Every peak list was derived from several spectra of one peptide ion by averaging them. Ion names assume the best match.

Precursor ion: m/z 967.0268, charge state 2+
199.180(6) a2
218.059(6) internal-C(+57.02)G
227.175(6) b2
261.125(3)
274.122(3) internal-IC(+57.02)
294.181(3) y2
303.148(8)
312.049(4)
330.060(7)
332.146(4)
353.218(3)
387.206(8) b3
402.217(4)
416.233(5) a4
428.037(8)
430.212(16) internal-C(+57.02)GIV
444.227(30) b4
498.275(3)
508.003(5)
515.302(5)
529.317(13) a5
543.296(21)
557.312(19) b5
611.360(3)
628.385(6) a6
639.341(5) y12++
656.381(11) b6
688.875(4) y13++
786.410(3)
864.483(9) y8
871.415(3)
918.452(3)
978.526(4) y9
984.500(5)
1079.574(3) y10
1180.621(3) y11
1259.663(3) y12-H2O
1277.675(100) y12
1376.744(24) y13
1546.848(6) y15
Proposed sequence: IIC(+57.02)GIVPTTNPTSTAIFK (firm, 99%)
Modifications: carbamidomethylation on C3; Elemental formula: C87H145N21O26S; Protein match: Bifunctional aldehyde-alcohol dehydrogenase AdhE (adhE, P0A9Q7); Residues: 106-123; Organism: Escherichia coli

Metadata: Taxon: Escherichia coli. Method used for fragmentation: HCD.